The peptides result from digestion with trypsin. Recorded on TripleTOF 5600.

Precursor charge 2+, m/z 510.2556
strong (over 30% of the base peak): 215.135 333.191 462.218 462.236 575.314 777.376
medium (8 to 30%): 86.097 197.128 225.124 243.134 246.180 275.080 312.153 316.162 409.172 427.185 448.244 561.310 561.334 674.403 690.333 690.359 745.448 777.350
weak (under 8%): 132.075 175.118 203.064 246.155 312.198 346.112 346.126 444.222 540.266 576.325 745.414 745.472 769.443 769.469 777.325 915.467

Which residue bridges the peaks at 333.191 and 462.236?
The match is glutamate (E): gap 129.045, residue mass 129.043.

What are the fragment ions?
777.38 y7; 575.31 y5; 215.14 a2; 462.24 y4; 333.19 y3; 690.33 y6; 427.19 b4-H2O; 225.12 b2-H2O; 243.13 b2; 312.15 b3-H2O; 86.10 immonium L/I; 316.16 y3-NH3; 203.06 internal-SD; 246.16 y2; 444.22 y4-H2O; 540.27 b5-H2O; 175.12 y1

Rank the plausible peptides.
ELSDLESAR
Confidence in the match: secure, 99%
Other contenders: none in contention

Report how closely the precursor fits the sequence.
The computed m/z is 510.2538; the error is therefore +3.5 ppm.

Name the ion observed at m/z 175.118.
The peak at m/z 175.118 is assigned to y1, which represents the last residue (R), charge 1+.

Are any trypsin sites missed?
Missed sites: 0.